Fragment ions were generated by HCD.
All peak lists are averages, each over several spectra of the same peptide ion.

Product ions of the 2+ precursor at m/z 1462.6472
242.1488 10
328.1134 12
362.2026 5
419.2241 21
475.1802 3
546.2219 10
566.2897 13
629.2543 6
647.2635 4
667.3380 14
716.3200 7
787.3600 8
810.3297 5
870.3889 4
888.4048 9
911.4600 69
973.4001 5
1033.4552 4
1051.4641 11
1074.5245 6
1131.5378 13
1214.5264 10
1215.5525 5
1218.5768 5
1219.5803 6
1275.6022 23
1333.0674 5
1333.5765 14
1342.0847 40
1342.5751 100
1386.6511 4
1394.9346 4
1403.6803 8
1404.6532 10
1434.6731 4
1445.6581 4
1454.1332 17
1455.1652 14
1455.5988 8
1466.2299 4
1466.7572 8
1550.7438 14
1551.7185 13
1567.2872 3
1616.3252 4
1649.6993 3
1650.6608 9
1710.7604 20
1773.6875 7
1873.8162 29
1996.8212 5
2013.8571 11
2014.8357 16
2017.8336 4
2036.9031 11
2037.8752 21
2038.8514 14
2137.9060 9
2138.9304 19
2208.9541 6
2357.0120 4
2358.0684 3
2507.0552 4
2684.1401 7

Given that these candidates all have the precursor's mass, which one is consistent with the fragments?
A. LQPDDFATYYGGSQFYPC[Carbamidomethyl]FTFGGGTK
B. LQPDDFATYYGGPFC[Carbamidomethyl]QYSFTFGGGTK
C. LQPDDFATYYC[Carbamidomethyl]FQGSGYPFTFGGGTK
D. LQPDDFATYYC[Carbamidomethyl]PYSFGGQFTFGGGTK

Option C, LQPDDFATYYC[Carbamidomethyl]FQGSGYPFTFGGGTK. The b and y ions that match come to 16 for A, 16 for B, 25 for C and 17 for D.

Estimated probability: 99%
Fragment ions: y24^2 iso1 = 1342.5751, y9 = 911.4600, y24^2 = 1342.0847, y17 = 1873.8162, y13 = 1275.6022, y5 = 419.2241, y18 iso1 = 2037.8752, y16 = 1710.7604, y19 iso1 = 2138.9304, precursor-NH3^2 = 1454.1332, b17 iso1 = 2014.8357, y24-NH3^2 = 1333.5765, y7 = 667.3380, y15 = 1550.7438, y18 iso2 = 2038.8514, y6 = 566.2897, y11 = 1131.5378, int(PDD) = 328.1134, b9 = 1051.4641, y18 = 2036.9031, b17 = 2013.8571, b2 = 242.1488, b10 = 1214.5264, int(PDDFA) = 546.2219, y19 = 2137.9060, b8 = 888.4048, b7 = 787.3600, y14 = 1403.6803, b6 = 716.3200, y12 iso1 = 1219.5803, y10 = 1074.5245, y20 = 2208.9541, b17-NH3 = 1996.8212, y24-H2O^2 = 1333.0674, y4 = 362.2026, y12 = 1218.5768, int(PDDFAT) = 647.2635, b9-H2O = 1033.4552, y14-NH3 = 1386.6511, b8-H2O = 870.3889, int(PDDF) = 475.1802, b13 = 1649.6993